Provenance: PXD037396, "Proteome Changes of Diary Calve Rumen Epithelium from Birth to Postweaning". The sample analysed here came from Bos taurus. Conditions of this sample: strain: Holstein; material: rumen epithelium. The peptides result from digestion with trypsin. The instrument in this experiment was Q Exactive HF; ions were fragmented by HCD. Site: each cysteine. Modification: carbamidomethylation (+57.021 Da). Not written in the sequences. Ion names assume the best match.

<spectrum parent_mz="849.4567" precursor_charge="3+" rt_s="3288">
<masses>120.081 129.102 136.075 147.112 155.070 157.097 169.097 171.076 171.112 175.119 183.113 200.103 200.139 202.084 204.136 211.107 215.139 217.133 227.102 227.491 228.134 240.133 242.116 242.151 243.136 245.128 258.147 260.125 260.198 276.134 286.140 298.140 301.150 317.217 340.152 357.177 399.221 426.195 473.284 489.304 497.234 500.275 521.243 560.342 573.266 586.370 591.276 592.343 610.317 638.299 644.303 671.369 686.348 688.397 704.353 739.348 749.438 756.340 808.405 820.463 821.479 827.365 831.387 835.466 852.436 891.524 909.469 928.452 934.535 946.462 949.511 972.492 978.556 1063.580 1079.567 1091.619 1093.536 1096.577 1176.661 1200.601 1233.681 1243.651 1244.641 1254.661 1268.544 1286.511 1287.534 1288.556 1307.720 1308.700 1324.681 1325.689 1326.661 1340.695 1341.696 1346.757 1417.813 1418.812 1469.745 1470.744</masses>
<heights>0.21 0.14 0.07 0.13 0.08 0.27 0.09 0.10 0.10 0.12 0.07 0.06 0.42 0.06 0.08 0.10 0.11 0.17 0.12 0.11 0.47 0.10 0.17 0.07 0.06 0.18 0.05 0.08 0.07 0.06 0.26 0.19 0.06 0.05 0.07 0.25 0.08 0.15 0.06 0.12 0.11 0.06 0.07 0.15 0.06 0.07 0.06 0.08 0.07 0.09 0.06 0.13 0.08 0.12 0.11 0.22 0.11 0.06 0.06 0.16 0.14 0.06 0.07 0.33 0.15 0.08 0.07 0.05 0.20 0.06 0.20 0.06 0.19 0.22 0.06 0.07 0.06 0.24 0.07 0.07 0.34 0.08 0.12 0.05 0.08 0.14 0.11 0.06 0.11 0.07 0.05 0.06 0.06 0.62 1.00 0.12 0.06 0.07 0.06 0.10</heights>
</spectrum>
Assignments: 147.112 -> y1 | 260.198 -> y2 | 489.304 -> y5 | 560.342 -> y6 | 688.397 -> y7 | 835.466 -> y8 | 934.535 -> y9 | 1063.580 -> y10 | 1176.661 -> y11 | 1233.681 -> y12 | 1346.757 -> y13 | 1417.813 -> y14 | 157.097 -> b2 | 286.140 -> b3 | 399.221 -> b4 | 500.275 -> b5 | 704.353 -> b7 | 1200.601 -> b12 | 671.369 -> y7-NH3 | 686.348 -> b7-H2O | 129.102 -> a2 | 258.147 -> a3 | 242.151 -> internal ALG | 298.140 -> internal PEA | 301.150 -> internal AGTA | 426.195 -> internal PEAQ | 497.234 -> internal PEAQA | 610.317 -> internal PEAQAL | 120.081 -> immonium F | 1418.812 -> y14 isotope
Putative IDs:
- GVEITGFPEAQALGLEVFQAGTALK: 99%
Share of listed intensity explained: 32%; Source protein: Trifunctional purine biosynthetic protein adenosine-3 (GART, Q59A32); Position in protein: 351-375; Observed mass: 2545.348 Da; Order not fixed by the main ion series: G1-V2, G6-F7, P8-Q11, G21-A23
Looks chimeric with: NLEPFFEAYINALR [z=2] - 175.119 -> y1 | 228.134 -> b2 | 357.177 -> b3 | 473.284 -> y4 | 586.370 -> y5 | 820.463 -> y7 | 949.511 -> y8 | 1096.577 -> y9 | 1243.651 -> y10 | 1340.695 -> y11 | 1469.745 -> y12